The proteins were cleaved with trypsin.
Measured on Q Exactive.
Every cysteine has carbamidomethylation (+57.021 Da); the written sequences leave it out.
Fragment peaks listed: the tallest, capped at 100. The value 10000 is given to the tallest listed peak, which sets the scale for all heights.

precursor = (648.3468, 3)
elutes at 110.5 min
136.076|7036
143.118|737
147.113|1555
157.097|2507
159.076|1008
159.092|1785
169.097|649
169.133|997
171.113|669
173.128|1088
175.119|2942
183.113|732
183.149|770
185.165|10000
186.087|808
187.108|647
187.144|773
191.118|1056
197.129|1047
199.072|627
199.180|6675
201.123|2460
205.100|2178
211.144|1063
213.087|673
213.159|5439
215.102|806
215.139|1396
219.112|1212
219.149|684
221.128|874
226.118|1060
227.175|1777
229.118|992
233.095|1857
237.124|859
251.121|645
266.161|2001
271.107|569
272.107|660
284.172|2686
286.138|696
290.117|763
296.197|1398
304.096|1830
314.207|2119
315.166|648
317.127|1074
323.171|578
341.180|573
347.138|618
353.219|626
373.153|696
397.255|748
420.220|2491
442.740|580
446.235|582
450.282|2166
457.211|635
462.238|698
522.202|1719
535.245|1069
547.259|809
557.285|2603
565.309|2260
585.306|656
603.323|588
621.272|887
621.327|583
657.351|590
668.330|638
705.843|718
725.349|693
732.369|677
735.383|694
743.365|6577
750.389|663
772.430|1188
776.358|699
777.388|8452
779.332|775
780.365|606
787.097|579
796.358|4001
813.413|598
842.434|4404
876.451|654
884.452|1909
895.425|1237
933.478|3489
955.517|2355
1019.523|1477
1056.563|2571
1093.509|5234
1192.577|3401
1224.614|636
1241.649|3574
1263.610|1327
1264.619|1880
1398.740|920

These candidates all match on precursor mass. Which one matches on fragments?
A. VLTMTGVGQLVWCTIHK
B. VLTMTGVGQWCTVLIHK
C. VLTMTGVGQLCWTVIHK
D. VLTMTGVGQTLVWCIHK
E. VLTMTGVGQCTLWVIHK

Option: D; peptide: VLTMTGVGQTLVWCIHK.

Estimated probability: 99%
Fragment annotation: 185.17: a2; 743.37: y5; 213.16: b2; 842.43: y6; 1241.65: y10; 284.17: y2; 557.29: y4; 1056.56: y8; 955.52: y7; 314.21: b3; 266.16: y2-18; 159.09: W immonium; 147.11: y1; 296.20: b3-18; 290.12: internal-MTG; 397.26: y3; 272.11: internal-MTG-18; 585.31: b6-18; 315.17: internal-TGVG; 1224.61: y10-17; 621.33: y10^2
Probable second peptide in the scan: ILDGMFAVCGVPDDKFR (3+), giving 175.12: y1; 227.18: b2; 450.28: y3; 565.31: y4; 777.39: y6; 876.45: y7; 933.48: y8; 1093.51: y9; 1192.58: y10; 1263.61: y11